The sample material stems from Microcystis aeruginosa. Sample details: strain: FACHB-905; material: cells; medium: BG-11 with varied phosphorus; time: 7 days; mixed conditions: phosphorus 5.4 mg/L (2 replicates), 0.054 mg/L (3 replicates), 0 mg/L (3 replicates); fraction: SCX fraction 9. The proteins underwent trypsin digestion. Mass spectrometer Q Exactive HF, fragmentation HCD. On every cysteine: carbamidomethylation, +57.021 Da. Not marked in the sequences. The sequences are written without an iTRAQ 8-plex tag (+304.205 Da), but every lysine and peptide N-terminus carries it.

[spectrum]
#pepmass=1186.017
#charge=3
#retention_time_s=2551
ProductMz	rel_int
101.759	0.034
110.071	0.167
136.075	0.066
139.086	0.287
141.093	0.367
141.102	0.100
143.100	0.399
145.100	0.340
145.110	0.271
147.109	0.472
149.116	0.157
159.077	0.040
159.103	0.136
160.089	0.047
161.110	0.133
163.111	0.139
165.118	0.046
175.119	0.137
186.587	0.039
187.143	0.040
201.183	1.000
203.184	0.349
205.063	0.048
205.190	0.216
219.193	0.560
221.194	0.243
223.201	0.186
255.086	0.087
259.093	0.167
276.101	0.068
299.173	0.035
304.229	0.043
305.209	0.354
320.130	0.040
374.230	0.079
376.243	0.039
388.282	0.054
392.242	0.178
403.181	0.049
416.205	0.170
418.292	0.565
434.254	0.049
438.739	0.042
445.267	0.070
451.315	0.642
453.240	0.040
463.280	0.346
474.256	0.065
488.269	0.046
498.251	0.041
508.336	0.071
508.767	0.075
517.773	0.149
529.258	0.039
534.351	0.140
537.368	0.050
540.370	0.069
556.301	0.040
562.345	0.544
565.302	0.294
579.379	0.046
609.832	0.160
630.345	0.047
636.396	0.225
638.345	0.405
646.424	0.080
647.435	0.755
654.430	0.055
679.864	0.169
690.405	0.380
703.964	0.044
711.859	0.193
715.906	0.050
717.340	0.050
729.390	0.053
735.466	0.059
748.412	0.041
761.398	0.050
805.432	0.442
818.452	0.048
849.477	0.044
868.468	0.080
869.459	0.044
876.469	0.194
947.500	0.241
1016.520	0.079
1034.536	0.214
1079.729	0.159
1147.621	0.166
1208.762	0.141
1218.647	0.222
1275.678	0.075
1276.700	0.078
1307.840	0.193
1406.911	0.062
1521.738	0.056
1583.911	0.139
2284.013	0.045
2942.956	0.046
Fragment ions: 647.435 = y3, 451.315 = y1, 562.345 = b3, 805.432 = b5, 690.405 = b4, 305.209 = cleaved tag, 463.280 = b2, 947.500 = b7, 1218.647 = b10, 1034.536 = b8, 876.469 = b6, 1307.840 = y6, 392.242 = b1, 1147.621 = b9, 1079.729 = y4, 1208.762 = y5, 534.351 = a3, 1016.520 = b8-H2O, 1275.678 = b11, 445.267 = b2-H2O, 540.370 = y4 2+, 276.101 = int AGM[+15.9949], 1406.911 = y7, 654.430 = y6 2+, 403.181 = int TTEA, 703.964 = y7 2+
Peptide: SAVQN[+0.9840]AASIAGM[+15.9949]VLTTEALVVEKPVK
Confidence: very strong, 99%
Chemical formula: C136[13C]21H271N38[15N]3O48S; Monoisotopic mass: 3555.0361 Da; From protein: Chaperonin GroEL (groEL2, B0JMZ9); Taxon: Microcystis aeruginosa; Neutral mass: 3555.029 Da